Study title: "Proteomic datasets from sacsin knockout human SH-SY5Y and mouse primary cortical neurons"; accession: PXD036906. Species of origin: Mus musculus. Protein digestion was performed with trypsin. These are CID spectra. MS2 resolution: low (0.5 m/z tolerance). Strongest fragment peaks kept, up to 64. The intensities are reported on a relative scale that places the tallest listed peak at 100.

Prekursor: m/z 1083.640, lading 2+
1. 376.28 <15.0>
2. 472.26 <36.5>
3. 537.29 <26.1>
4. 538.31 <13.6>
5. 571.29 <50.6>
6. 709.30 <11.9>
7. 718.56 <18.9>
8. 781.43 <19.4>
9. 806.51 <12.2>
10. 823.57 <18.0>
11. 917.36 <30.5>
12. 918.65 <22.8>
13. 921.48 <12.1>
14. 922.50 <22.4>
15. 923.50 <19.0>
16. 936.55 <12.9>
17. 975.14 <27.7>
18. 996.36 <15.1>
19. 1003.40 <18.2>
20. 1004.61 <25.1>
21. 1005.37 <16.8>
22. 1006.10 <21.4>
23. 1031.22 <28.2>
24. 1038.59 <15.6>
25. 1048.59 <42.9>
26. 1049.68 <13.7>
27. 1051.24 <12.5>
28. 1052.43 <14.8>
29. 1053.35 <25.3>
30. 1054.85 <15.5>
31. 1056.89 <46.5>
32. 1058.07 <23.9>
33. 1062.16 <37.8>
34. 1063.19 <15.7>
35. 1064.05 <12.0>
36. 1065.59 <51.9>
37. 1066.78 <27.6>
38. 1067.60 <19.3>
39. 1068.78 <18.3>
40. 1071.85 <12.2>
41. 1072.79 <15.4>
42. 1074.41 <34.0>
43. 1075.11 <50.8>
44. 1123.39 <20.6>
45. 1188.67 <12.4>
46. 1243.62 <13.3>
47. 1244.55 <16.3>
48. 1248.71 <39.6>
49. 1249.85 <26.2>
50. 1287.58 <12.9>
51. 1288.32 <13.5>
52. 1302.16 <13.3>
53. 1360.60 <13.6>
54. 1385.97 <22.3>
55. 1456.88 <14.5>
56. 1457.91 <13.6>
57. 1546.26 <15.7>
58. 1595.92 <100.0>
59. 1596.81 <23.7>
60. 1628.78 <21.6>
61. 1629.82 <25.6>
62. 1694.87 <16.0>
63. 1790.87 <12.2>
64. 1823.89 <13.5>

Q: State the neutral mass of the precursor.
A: 2165.265 Da, calculated as (m/z − 1.00728) × 2.

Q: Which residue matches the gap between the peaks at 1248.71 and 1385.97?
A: For a gap of 137.26, the match is histidine (H), with residue mass 137.06.

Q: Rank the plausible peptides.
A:
#1 [+229.1629]-IEVPLHSLMAQTQLK[+229.1629] [99%]

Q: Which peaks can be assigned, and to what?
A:
y12 1595.92
prec-H2O 2+ 1075.11
b3 571.29
y7 1048.59
y9 1248.71
b2 472.26
y6 917.36
y12 13C 1596.81
b6 918.65
y10 1385.97
b5 781.43
y4 718.56
y13 1694.87
y1 376.28
y7 13C 1049.68
y14 1823.89
b14 1790.87

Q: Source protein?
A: Heat shock protein 105 kDa (Hsph1, Q61699), residues 317 to 331.

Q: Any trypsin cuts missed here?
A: No, none.

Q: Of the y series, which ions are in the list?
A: y1, y4, y6, y7, y9, y10, y12, y13 and y14.